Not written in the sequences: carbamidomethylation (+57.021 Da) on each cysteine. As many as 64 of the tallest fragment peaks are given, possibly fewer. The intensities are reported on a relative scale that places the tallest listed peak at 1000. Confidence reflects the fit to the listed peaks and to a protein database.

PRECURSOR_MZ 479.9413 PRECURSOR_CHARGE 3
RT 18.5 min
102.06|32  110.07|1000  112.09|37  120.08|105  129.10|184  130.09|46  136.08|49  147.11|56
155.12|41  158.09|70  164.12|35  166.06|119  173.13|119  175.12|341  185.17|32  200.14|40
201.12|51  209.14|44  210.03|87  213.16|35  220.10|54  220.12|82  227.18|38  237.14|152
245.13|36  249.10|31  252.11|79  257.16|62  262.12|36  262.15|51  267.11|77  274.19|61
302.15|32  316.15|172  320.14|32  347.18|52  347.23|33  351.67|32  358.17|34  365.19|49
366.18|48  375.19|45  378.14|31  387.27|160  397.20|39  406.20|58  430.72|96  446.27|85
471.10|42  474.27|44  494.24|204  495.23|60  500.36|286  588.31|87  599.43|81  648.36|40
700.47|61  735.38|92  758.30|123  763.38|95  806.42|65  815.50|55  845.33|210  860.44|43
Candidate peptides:
  VHEEKDTVLLVR: near certain
Precursor error: +2.3 ppm
Explained intensity: 52%
From protein: Apoptosis-inducing factor, putative (PF3D7_0720400, Q8IBP8)
Protein's organism: Plasmodium falciparum
Interpreted peaks: 102.06 = imm. E, 110.07 = imm. H, 112.09 = imm. R-NH3, 158.09 = y1-NH3, 173.13 = int(TV-CO), 175.12 = y1, 185.17 = int(VL-CO), 201.12 = int(TV), 209.14 = a2, 213.16 = int(VL), 227.18 = int(LL), 237.14 = b2, 249.10 = int(HE-H2O), 257.16 = y2-NH3, 267.11 = int(HE), 274.19 = y2, 316.15 = int(DTV), 366.18 = b3, 387.27 = y3, 500.36 = y4, 599.43 = y5, 700.47 = y6, 815.50 = y7

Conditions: Source organism: Plasmodium falciparum 3D7. Parasite lysates (NP-40) immunoprecipitated with Myc-Trap beads; eluates stacked on SDS-PAGE, in-gel trypsin digestion; LC-MS/MS on Q Exactive HF with HCD fragmentation. Sample conditions: genotype: episomal PfRbx1-myc expression; treatment: Myc-Trap immunoprecipitation; extract: anti-Myc immunoprecipitate eluate. The sample was digested using trypsin. Acquisition: HCD on Q Exactive HF.